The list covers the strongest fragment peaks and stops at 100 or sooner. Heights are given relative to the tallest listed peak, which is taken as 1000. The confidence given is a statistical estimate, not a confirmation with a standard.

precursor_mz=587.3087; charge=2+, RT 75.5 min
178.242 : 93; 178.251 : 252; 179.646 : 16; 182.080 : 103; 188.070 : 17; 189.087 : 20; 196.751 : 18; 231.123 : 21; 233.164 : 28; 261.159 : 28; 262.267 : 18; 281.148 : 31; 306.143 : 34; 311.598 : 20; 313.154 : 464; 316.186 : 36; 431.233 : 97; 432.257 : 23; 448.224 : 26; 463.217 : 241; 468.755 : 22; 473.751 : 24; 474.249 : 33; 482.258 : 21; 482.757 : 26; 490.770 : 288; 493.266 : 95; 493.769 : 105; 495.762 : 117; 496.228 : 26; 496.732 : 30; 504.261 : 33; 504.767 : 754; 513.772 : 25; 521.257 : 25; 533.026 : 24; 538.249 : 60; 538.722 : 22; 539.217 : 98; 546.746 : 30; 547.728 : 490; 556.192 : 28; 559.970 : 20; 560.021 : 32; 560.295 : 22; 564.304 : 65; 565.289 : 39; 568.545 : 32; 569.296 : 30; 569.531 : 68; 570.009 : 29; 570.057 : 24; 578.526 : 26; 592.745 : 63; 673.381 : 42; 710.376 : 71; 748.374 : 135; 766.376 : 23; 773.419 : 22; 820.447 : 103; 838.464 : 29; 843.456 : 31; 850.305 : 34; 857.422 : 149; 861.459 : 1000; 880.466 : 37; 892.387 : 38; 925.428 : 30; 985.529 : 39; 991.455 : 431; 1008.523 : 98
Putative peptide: TSFKHFIFF
How sure: confident, 99%
Mods: none | Mass error: +0.8 ppm | Backbone bonds with an ion: 5 of 8 | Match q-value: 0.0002 | Observed mass: 1172.603 Da | Stretches of unproven order: T1-S2, K4-F6
Peak labels:
ion	m/z
b2	189.09
int(FI-CO)	233.16
int(FI)	261.16
y2	313.15
b7++	431.23
y7++	493.27
y7++ M+1	493.77
b8-H2O++	495.76
b8++	504.77
int(FKHF)	560.30
b6	748.37
y6	838.46
b7-H2O	843.46
b7	861.46
y7	985.53
b8	1008.52

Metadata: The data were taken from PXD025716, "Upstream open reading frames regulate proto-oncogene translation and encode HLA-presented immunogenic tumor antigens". The sample is from Homo sapiens. Was there a digestion step? No, the peptides were measured without protease treatment. Fragmentation technique: CID.